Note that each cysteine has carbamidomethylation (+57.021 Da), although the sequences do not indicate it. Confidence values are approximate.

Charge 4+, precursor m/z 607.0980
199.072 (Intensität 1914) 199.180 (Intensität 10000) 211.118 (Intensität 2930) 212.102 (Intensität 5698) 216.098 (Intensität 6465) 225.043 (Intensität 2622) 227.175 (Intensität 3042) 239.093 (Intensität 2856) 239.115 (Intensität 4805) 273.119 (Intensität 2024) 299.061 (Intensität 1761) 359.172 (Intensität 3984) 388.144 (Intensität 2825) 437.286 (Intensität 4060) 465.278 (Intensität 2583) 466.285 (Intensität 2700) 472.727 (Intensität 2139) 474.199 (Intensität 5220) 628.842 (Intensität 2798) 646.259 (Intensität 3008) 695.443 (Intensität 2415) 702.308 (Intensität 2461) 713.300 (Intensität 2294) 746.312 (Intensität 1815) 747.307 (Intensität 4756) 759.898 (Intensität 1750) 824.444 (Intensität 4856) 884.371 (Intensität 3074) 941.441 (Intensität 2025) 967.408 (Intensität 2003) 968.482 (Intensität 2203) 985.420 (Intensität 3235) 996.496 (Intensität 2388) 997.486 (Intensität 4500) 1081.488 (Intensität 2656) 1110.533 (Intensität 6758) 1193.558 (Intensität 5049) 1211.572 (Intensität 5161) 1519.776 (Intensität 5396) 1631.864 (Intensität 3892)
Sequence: TGKPVVLVLFDGRPLVITDEEK (tentative)
Explained peaks:
mz,ion
359.172,y6-17(2+)
465.278,b5-18
628.842,y11(2+)
695.443,b7
759.898,y13(2+)
1631.864,y14

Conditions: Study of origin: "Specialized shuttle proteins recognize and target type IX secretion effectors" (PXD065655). Organism: Flavobacterium johnsoniae. Recorded for this sample: strain: CJ1827 (streptomycin-resistant derivative of ATCC 17061); material: cell lysate; medium: Casitone Yeast Extract (CYE); extract: anti-GFP co-immunoprecipitation after DSSO cross-linking. Enzyme used for proteolysis: trypsin. Mass spectrometer used: Q Exactive Plus. Note that fragments of known charge are reported as if singly charged.